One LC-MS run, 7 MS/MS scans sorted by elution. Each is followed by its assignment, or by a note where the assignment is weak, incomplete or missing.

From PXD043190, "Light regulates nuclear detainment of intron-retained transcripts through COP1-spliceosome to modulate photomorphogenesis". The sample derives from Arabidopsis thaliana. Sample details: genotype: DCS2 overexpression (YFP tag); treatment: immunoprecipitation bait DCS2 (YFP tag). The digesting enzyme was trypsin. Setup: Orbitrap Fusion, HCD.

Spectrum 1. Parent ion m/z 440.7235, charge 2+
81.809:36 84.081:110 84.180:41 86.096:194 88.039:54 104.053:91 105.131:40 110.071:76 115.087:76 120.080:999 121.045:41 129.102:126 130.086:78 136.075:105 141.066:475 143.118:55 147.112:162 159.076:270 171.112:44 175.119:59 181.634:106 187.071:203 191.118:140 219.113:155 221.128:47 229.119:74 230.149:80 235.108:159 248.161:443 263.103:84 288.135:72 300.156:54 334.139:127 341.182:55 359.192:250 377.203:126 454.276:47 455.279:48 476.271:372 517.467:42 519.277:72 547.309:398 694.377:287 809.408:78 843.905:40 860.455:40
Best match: ADFAVETK (confidence 99%)
PTMs: none; Mass error: -1.5 ppm; Matched intensity: 73%; Residues whose order the peaks leave open: none
Interpreted peaks: 84.081 imm. K-NH3, 88.039 imm. D, 120.080 imm. F, 129.102 y1-H2O, 130.086 y1-NH3, 143.118 internal-AV-CO, 147.112 y1, 159.076 a2, 171.112 internal-AV, 187.071 b2, 191.118 internal-FA-CO, 219.113 internal-FA, 229.119 internal-VE, 230.149 y2-H2O, 235.108 internal-DF-CO, 248.161 y2, 263.103 internal-DF, 300.156 internal-AVE, 334.139 b3, 359.192 y3-H2O, 377.203 y3, 476.271 y4, 547.309 y5, 694.377 y6, 809.408 y7

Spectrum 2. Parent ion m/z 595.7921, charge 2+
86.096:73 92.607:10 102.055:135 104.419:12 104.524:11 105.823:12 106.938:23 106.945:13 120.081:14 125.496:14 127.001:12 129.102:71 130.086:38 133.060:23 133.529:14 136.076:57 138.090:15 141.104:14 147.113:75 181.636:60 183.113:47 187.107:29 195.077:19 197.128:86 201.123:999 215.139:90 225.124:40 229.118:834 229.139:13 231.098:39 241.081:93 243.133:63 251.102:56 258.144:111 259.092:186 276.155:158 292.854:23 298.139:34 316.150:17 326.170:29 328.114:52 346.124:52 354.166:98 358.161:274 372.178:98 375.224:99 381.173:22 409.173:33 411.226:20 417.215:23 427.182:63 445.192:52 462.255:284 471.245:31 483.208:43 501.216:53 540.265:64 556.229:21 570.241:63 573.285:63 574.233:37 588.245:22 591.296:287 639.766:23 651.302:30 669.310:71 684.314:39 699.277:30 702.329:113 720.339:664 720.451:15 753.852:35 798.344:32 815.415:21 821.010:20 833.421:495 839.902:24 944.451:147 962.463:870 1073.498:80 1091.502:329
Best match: VEEIEESVEK (confidence 99%)
PTMs: none; Mass error: -1.5 ppm; Matched intensity: 85%; Residues whose order the peaks leave open: none
Interpreted peaks: 86.096 imm. L/I, 102.055 imm. E, 129.102 y1-H2O, 130.086 y1-NH3, 147.113 y1, 187.107 internal-SV, 201.123 a2, 215.139 internal-EI-CO, 225.124 internal-EI-H2O, 229.118 b2, 231.098 internal-EE-CO, 241.081 internal-EE-H2O, 243.133 internal-EI, 258.144 y2-H2O, 259.092 internal-EE, 276.155 y2, 298.139 internal-ESV-H2O, 316.150 internal-ESV, 328.114 internal-EES-H2O, 346.124 internal-EES, 354.166 internal-EEI-H2O, 358.161 b3, 372.178 internal-EEI, 375.224 y3, 417.215 y7 2+, 445.192 internal-EESV, 462.255 y4, 471.245 b4, 501.216 internal-EEIE, 573.285 y5-H2O, 591.296 y5, 702.329 y6-H2O, 720.339 y6, 798.344 b7-H2O, 815.415 y7-H2O, 833.421 y7, 944.451 y8-H2O, 962.463 y8, 1073.498 y9-H2O, 1091.502 y9

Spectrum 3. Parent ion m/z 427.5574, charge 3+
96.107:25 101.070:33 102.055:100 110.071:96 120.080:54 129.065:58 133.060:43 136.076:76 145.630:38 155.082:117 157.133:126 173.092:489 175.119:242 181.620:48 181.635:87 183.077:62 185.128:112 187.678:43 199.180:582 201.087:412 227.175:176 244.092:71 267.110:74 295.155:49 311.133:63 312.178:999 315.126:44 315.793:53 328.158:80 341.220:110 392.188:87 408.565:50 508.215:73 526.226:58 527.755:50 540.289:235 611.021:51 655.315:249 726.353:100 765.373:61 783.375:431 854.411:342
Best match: LLAEAGADLDHR (confidence 99%)
PTMs: none; Mass error: -1.3 ppm; Matched intensity: 81%; Residues whose order the peaks leave open: A3-E4, L9-D10
Interpreted peaks: 101.070 internal-AG-CO, 102.055 imm. E, 110.071 imm. H, 129.065 internal-AG, 157.133 internal-LA-CO, 173.092 internal-AE-CO, 175.119 y1, 183.077 internal-AE-H2O, 185.128 internal-LA, 199.180 a2, 201.087 internal-AE, 227.175 b2, 244.092 internal-GAD, 295.155 y2-NH3, 312.178 y2, 328.158 y5 2+, 392.188 y7 2+, 540.289 y4, 655.315 y5, 726.353 y6, 783.375 y7, 854.411 y8

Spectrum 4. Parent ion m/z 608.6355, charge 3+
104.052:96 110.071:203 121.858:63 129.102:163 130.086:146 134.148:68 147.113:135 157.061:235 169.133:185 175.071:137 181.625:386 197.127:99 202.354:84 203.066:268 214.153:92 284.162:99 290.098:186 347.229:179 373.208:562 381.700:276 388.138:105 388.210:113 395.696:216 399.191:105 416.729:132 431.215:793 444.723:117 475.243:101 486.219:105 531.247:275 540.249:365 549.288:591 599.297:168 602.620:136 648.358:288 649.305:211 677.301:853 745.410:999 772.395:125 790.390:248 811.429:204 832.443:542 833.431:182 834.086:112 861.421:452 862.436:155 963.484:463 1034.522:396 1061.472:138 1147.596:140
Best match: SDSIHHIAMSPVSDSLK (confidence 99%)
PTMs: none; Mass error: -2.0 ppm; Matched intensity: 79%; Residues whose order the peaks leave open: S1-D2, I4-H6, S13-D14, S15-L16
Interpreted peaks: 104.052 imm. M, 110.071 imm. H, 129.102 y1-H2O, 130.086 y1-NH3, 147.113 y1, 169.133 internal-PV-CO, 175.071 a2, 197.127 internal-PV, 203.066 b2, 284.162 internal-SPV, 290.098 b3, 347.229 y3, 373.208 y7 2+, 388.210 internal-IHH, 395.696 b7 2+, 399.191 internal-PVSD, 416.729 y8 2+, 431.215 b8 2+, 475.243 internal-SIHH, 486.219 internal-PVSDS, 531.247 b10-H2O 2+, 549.288 y5, 648.358 y6, 649.305 a6, 677.301 b6, 745.410 y7, 790.390 b7, 811.429 y15 2+, 832.443 y8, 833.431 a8, 861.421 b8, 963.484 y9, 1034.522 y10, 1147.596 y11

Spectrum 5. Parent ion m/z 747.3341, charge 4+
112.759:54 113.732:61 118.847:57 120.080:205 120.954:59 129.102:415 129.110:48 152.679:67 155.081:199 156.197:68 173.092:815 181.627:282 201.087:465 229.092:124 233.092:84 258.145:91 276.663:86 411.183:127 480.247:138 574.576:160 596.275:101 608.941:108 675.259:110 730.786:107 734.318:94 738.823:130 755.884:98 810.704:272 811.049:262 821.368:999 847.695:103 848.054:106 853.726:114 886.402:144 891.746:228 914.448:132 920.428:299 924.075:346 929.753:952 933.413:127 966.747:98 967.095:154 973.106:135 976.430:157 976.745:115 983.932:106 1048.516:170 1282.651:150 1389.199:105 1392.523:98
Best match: AENNETERESDDSNLSFKVPEDGFEK (confidence 60%) / something else (confidence 40%)
Interpreted peaks: 120.080 imm. F, 129.102 y1-H2O, 173.092 a2, 201.087 b2, 258.145 y2-H2O, 411.183 y7 2+, 480.247 y4, 675.259 internal-PEDGFE, 730.786 b13-NH3 2+, 821.368 y7, 920.428 y8, 1048.516 y9, 1282.651 y11

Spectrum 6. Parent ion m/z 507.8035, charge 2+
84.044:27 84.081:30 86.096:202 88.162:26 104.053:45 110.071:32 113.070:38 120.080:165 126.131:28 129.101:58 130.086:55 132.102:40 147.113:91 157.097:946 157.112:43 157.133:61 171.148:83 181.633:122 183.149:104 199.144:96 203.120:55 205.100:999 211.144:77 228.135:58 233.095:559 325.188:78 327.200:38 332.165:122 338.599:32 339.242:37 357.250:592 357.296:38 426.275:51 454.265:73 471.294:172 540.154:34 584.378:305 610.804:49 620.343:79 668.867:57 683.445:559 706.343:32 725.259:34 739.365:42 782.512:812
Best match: TMVVLNPLK (confidence 99%)
PTMs: none; Mass error: -1.9 ppm; Matched intensity: 72%; Residues whose order the peaks leave open: T1-M2, P7-L8
Interpreted peaks: 84.081 imm. K-NH3, 86.096 imm. L/I, 104.053 imm. M, 129.101 y1-H2O, 130.086 y1-NH3, 147.113 y1, 171.148 internal-VV-CO, 183.149 internal-PL-CO, 199.144 internal-VV, 205.100 a2, 211.144 internal-PL, 228.135 internal-LN, 233.095 b2, 325.188 internal-LNP, 327.200 internal-VLN, 332.165 b3, 339.242 y3-H2O, 357.250 y3, 454.265 y4-NH3, 471.294 y4, 584.378 y5, 683.445 y6, 782.512 y7

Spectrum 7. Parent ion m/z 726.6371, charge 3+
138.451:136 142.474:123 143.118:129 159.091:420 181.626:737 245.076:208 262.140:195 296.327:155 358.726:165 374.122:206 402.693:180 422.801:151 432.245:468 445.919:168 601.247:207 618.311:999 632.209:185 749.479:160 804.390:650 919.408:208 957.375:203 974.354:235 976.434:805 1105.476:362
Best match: GAVDEEEEDVEGDWGEGLDK (confidence 90%)
PTMs: none; Mass error: -1.2 ppm; Matched intensity: 69%; Residues whose order the peaks leave open: G1-E6, E7-D9, G15-E16, G17-L18, D19-K20
Interpreted peaks: 159.091 imm. W, 245.076 internal-DE, 262.140 y2, 374.122 internal-DEE, 402.693 y7 2+, 432.245 y4, 601.247 b6, 618.311 y6, 804.390 y7, 919.408 y8, 974.354 b9, 976.434 y9, 1105.476 y10